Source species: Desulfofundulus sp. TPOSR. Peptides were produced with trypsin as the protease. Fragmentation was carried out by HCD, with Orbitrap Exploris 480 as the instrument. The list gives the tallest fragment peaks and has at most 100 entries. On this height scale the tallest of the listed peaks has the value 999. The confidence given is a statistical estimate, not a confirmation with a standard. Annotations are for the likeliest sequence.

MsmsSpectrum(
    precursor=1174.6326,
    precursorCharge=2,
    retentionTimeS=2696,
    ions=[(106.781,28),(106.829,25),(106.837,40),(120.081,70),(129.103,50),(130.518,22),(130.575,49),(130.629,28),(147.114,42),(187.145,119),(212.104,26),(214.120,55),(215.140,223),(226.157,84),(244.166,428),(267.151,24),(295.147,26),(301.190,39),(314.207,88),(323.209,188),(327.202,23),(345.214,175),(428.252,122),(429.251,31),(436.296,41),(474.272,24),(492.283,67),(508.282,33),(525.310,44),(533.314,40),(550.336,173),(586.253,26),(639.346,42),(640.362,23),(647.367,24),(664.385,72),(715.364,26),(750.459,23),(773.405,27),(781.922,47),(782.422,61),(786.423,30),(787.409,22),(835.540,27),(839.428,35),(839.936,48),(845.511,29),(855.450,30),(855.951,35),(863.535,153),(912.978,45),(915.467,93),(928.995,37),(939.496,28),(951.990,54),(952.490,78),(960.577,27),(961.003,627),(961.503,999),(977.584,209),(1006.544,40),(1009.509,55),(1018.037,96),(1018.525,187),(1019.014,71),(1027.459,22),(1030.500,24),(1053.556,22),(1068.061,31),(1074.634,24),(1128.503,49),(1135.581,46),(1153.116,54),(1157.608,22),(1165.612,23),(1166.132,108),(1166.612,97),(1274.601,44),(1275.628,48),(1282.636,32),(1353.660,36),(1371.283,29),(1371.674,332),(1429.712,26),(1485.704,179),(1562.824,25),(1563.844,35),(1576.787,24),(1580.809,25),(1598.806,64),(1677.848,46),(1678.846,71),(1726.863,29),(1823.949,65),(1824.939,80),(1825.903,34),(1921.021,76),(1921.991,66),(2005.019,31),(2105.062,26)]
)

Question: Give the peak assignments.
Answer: y1 +K = 147.11, y2 +P = 244.17, y3 +T = 345.21, y4 +F = 492.28, y5 +F = 639.35, y6 +F = 786.42, y7 +E = 915.47, y8 +D = 1030.50, y10 +PF = 1274.60, y11 +P = 1371.67, y12 +N = 1485.70, y13 +I = 1598.81, y14 +K = 1726.86, y15 +P = 1823.95, y16 +P = 1921.02, y16^2+ = 961.00, y17^2+ +N = 1018.04, b2 +TL = 215.14, b3 +V = 314.21, b4 +N = 428.25, b5 +P = 525.31, b7 +PK = 750.46, b8 +I = 863.54, b9 +N = 977.58, b10 +P = 1074.63, b14 = 1562.82, b14^2+ = 781.92, b15^2+ +F = 855.45, b16^2+ +F = 929.00, b18 +FT = 2105.06, y1-H2O = 129.10, y2-H2O = 226.16, y3-H2O = 327.20, y4-H2O = 474.27, y11-H2O = 1353.66, y13-H2O = 1580.81, y16-H2O^2+ = 951.99, y16-NH3^2+ = 952.49, y17-NH3^2+ = 1009.51, b5-NH3 = 508.28, b8-H2O = 845.51, b14-NH3^2+ = 773.41, a2 = 187.15, a8 = 835.54, precursor-H2O^2+ = 1165.61, int(NP) = 212.10, int(VN) = 214.12, int(FF-CO) = 267.15, int(FF) = 295.15, int(PPK) = 323.21, int(PPKI) = 436.30, int(PPKIN) = 550.34, int(PPFDE) = 586.25, Imm-F = 120.08, b14^2+ 13C = 782.42, b15^2+ 13C = 855.95, y16^2+ 13C = 961.50, y15 13C = 1824.94

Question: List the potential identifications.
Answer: TLVNPPKINPPFDEFFFTPK 90%

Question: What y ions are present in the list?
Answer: y1, y2, y3, y4, y5, y6, y7, y8, y10, y11, y12, y13, y14, y15, y16 and y17.

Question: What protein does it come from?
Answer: sulfate adenylyltransferase (SAMN02745219_03055, A0A1M6L4S9, Desulfofundulus thermosubterraneus), residues 156 to 175.

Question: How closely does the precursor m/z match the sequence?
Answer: Expected m/z 1174.6199; deviation +10.8 ppm.

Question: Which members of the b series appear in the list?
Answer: b2, b3, b4, b5, b7, b8, b9, b10, b14, b15, b16 and b18.